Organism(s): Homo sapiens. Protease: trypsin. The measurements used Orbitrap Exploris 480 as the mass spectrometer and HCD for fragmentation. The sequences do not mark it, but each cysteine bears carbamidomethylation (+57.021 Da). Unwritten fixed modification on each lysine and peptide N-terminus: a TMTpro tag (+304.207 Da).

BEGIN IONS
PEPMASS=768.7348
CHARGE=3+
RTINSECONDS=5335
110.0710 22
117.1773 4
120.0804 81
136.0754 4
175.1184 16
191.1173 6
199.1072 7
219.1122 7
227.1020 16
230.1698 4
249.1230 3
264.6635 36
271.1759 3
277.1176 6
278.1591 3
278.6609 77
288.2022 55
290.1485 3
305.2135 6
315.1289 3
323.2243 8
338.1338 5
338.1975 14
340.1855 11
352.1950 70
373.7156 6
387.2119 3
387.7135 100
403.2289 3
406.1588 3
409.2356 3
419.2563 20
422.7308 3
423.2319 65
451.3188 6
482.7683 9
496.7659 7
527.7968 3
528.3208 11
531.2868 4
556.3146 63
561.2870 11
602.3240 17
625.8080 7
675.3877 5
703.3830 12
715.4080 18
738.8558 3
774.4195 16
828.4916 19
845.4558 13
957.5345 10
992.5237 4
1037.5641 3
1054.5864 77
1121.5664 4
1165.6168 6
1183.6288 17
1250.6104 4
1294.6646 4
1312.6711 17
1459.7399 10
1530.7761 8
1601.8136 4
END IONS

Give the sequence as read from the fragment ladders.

The 3+ precursor ion, m/z 768.7348, has neutral mass 2303.183 Da.

For the y series, read from the C-terminus and start from water plus a proton (19.018):
y1 175.1184: +156.1006 = R
y2 288.2022: +113.0838 = L/I
y3 403.2289: +115.0267 = D
y4 531.2868: +128.0579 = Q
y5 602.3240: +71.0372 = A
y6 715.4080: +113.0840 = L/I
y7 828.4916: +113.0836 = L/I
y8 957.5345: +129.0429 = E
y9 1054.5864: +97.0519 = P
y10 1183.6288: +129.0424 = E
y11 1312.6711: +129.0423 = E
y12 1459.7399: +147.0688 = F
y13 1530.7761: +71.0362 = A
y14 1601.8136: +71.0375 = A
How far from the last y ion to MH+? 702.38 = a gap (residues unknown)

b series, N-terminal residue first, counted from a proton (1.007):
b? 419.2563: +418.2490 = maybe N, or G + G, after taking off the terminal +304.21
b? 556.3146: +137.0583 = H
b? 703.3830: +147.0684 = F
b? 774.4195: +71.0365 = A
b? 845.4558: +71.0363 = A
b? 992.5237: +147.0679 = F
b? 1121.5664: +129.0427 = E
b? 1250.6104: +129.0440 = E

From these steps alone: [gap 418.2490]HFAAFEEPELLAQDLR. Read L as L or I.

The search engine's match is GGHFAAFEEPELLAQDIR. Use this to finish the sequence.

(+304.21)-GG accounts for the 418.2490 gap (calc. 418.250).
Peptide mass: 2303.187 Da (calculated).

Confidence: 0.99
Fragment matches: y1 (175.1184), y2 (288.2022), y3 (403.2289), y4 (531.2868), y5 (602.3240), y6 (715.4080), y7 (828.4916), y8 (957.5345), y9 (1054.5864), y9²⁺ (527.7968), y10 (1183.6288), y11 (1312.6711), y12 (1459.7399), y13 (1530.7761), y14 (1601.8136), b2 (419.2563), b3 (556.3146), b3²⁺ (278.6609), b4 (703.3830), b4²⁺ (352.1950), b5 (774.4195), b5²⁺ (387.7135), b6 (845.4558), b6²⁺ (423.2319), b7 (992.5237), b7²⁺ (496.7659), b8 (1121.5664), b8²⁺ (561.2870), b9 (1250.6104), b9²⁺ (625.8080), b11²⁺ (738.8558), y2-NH3 (271.1759), y9-NH3 (1037.5641), y10-H2O (1165.6168), y11-H2O (1294.6646), a3 (528.3208), a4 (675.3877), internal-FA-CO (191.1173), internal-EP-CO (199.1072), internal-FA (219.1122), internal-EP (227.1020), internal-FE-CO (249.1230), internal-FE (277.1176), internal-FAA (290.1485), internal-AQD (315.1289), internal-PEL (340.1855), internal-FEE (406.1588), H immonium (110.0710), F immonium (120.0804), cleaved tag (305.2135)